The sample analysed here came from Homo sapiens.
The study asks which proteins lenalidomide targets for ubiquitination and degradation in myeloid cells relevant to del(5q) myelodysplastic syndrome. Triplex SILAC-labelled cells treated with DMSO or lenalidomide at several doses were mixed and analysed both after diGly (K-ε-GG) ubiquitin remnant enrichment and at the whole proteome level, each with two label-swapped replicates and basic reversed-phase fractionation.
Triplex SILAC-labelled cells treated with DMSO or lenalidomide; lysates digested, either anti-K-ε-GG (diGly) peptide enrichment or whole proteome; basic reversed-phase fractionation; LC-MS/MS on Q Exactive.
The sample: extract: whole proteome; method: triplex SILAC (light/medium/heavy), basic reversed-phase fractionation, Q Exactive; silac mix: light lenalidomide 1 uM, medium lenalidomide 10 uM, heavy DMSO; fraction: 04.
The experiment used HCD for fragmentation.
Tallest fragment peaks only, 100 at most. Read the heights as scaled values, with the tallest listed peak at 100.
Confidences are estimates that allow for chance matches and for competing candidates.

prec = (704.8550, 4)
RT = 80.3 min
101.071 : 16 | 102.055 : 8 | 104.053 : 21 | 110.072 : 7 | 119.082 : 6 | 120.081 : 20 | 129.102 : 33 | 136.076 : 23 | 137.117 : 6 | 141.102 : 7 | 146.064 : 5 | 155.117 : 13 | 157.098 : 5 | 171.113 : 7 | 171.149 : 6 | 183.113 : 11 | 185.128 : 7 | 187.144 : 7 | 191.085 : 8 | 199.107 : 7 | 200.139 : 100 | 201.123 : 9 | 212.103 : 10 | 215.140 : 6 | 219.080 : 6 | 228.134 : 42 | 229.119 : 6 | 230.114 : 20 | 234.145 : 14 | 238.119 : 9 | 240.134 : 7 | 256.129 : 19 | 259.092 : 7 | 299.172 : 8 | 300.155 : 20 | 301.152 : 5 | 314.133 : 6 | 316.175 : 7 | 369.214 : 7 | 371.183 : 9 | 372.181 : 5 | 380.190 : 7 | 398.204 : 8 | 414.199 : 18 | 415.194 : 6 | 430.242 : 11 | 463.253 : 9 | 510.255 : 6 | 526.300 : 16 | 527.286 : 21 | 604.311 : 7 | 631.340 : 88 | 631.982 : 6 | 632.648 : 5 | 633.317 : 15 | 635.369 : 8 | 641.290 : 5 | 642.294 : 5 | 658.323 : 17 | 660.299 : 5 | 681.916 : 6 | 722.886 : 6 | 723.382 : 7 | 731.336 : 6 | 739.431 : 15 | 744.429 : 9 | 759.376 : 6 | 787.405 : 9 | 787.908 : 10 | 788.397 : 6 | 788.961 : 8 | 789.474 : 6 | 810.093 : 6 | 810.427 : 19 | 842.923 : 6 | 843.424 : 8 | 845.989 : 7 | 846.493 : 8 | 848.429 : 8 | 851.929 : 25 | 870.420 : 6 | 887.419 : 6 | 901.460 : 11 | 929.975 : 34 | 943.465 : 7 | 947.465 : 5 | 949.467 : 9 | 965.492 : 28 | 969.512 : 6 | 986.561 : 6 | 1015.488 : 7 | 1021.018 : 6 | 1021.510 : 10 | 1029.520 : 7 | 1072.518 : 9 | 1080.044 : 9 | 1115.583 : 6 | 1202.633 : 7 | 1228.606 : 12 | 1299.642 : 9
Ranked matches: {"NIADLMTQAGVEELESENKIPATQKS": "confident"}
Mods: none; Elemental formula: C118H198N32O45S; Mass error: -0.0 ppm; Explained intensity: 62%; Cleavages seen: 18 of 25; Protein match: Heat shock factor-binding protein 1 (HSBP1, O75506); Position in protein: 51-76
Explained peaks: {"immonium Q": 101.071, "immonium E": 102.055, "immonium M": 104.053, "int. GV-CO": 129.102, "int. GV": 157.098, "int. IA": 185.128, "a2": 200.139, "int. DL-CO": 201.123, "int. TQ-H2O": 212.103, "b2": 228.134, "int. DL": 229.119, "int. TQ": 230.114, "y2": 234.145, "int. EE": 259.092, "b3": 299.172, "int. IAD": 300.155, "int. TQA": 301.152, "y6++": 316.175, "int. PATQ": 398.204, "b4": 414.199, "y4": 463.253, "b5-NH3": 510.255, "int. PATQK": 526.300, "b5": 527.286, "y6": 631.340, "b6-NH3": 641.290, "b6": 658.323, "y13++": 722.886, "y13++ isotope": 723.382, "y7": 744.429, "b7": 759.376, "y14++": 787.405, "y14++ isotope": 787.908, "y15-H2O++": 842.923, "y15-NH3++": 843.424, "y15++": 851.929, "b8": 887.419, "y16++": 901.460, "y17++": 929.975, "y18++": 965.492, "y9": 986.561, "b10": 1015.488, "y19-NH3++": 1021.018, "y19++": 1029.520, "y20++": 1080.044, "y11": 1202.633}